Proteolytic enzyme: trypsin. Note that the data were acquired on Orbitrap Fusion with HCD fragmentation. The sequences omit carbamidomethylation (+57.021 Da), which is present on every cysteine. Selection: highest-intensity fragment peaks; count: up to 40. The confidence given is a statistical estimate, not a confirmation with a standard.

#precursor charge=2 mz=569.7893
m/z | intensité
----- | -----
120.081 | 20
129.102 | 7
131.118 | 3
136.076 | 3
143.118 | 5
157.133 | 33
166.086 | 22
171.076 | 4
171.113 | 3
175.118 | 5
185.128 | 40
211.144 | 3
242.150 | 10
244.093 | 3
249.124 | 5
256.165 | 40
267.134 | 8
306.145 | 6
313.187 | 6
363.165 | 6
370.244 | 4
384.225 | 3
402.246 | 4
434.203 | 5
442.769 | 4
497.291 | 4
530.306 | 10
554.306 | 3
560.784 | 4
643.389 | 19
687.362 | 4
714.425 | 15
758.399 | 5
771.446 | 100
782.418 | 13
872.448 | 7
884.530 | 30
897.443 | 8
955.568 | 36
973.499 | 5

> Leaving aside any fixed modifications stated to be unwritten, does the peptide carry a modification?
The answer is no.

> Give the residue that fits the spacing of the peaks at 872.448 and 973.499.
The step is 101.051; threonine (T) has residue mass 101.048 and matches it.

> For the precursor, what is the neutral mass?
1137.564 Da, i.e. (m/z − 1.00728) × 2.

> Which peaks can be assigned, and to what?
{"166.086": "y1 +F", "267.134": "y2 +T", "370.244": "b3 +KLQ", "687.362": "b5 +WM", "758.399": "b6 +A", "872.448": "b8 +GG", "973.499": "b9 +T", "249.124": "y2-H2O", "306.145": "y3-H2O", "363.165": "y4-H2O", "434.203": "y5-H2O", "560.784": "prec-H2O^2", "120.081": "imm F"}

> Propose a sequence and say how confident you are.
* KLQWMAGGTF, 99%

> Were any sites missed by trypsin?
1, namely after K1.

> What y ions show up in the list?
y1 and y2.

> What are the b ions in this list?
b3, b5, b6, b8 and b9.